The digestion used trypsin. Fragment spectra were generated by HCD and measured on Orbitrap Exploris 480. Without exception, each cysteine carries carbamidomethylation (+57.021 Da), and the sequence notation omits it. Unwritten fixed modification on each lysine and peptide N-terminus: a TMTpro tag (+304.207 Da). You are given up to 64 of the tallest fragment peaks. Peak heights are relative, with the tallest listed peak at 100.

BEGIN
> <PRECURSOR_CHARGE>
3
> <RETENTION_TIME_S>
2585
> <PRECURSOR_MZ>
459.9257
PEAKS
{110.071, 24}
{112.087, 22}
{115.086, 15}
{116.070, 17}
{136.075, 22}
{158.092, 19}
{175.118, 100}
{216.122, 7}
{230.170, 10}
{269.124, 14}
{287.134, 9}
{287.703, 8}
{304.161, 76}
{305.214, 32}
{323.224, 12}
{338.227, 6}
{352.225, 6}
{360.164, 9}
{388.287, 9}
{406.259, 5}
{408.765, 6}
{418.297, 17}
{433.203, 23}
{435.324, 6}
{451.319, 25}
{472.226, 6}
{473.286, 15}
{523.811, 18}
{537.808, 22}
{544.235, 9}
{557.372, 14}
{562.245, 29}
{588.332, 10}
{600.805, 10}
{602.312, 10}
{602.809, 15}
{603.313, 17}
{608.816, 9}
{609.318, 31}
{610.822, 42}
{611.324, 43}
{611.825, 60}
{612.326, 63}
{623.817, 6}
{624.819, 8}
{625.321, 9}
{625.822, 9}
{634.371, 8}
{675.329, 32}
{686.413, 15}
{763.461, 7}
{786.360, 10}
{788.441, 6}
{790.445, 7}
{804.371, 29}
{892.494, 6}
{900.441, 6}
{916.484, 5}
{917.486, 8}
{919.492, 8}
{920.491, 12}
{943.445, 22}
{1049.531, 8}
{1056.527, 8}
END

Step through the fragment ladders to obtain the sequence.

For precursor m/z 459.9257 and charge 3+: neutral mass 1376.755 Da.

The y series goes from the C-terminus, and its starting value is water plus a proton (19.018):
y1 175.118: +156.100 = R
y2 304.161: +129.043 = E
y3 433.203: +129.042 = E
y4 562.245: +129.042 = E
y5 675.329: +113.084 = L/I
y6 804.371: +129.042 = a gap consistent with E
Spacing between the final y ion and MH+: 573.39 = a gap consistent with L/I + R, after taking off the terminal +304.21

These steps get as far as <gap 573.39><gap 129.042>LEEER, leaving the gaps open. Mass does not tell L from I, so L stands for either.

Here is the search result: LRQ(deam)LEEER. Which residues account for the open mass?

(tmtpro)-LR weighs 573.392, for the gap of 573.39.
Q(deam) weighs 129.043, for the gap of 129.042.
Calculated mass 1376.758 Da; observed 1376.755 Da.

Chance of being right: 0.99
Marked peaks: {"y_1 +R": 175.12, "y_2 +E": 304.16, "y_3 +E": 433.20, "y_4 +E": 562.25, "y_5 +L": 675.33, "y_6 +Q(deam)": 804.37, "b_1 +L": 418.30, "b_2^2 +R": 287.70, "b_3^2 +Q(deam)": 352.23, "b_4^2 +L": 408.77, "b_5^2 +E": 473.29, "b_6^2 +E": 537.81, "y_1-NH3": 158.09, "y_2-NH3": 287.13, "y_4-H2O": 544.24, "y_6-H2O": 786.36, "y_7-NH3": 943.45, "y_7-NH3^2": 472.23, "b_2-NH3": 557.37, "b_3-NH3": 686.41, "imm R-NH3": 112.09, "cleaved tag": 305.21}